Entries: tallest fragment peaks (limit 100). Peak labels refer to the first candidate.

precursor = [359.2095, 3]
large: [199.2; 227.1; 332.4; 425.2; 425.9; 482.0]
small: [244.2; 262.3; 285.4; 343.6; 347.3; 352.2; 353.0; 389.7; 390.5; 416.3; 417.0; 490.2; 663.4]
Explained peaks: 199.2 [a2], 227.1 [b2 or y2-NH3], 244.2 [y2], 332.4 [y6 2+], 389.7 [y7 2+], 416.3 [y8-H2O 2+], 425.2 [y8 2+], 482.0 [y9 2+], 663.4 [y6]
Candidate peptides:
- ILAN[+0.9840]SGFKPK	very high
PTMs: deamidation on N4
Formula: C50H82N12O14
Calculated monoisotopic mass: 1074.6073 Da
Precursor error: -0.6 ppm
Intensity explained: 86%
Bond coverage: 5 of 9
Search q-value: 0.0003
Observed mass: 1074.607 Da
Residues the ladder does not order: S5-K8, P9-K10

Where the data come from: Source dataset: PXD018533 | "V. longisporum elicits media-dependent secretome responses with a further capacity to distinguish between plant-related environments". This sample is of Verticillium longisporum origin. Sample details: strain: Vl43; material: culture supernatant (exoproteome); medium: simulated xylem medium; time: 4 days in test medium after 4 days pre-culture. Digestion: trypsin. Acquired on LTQ Orbitrap Velos with CID. Low-resolution MS/MS; allow 0.5 m/z on fragment masses.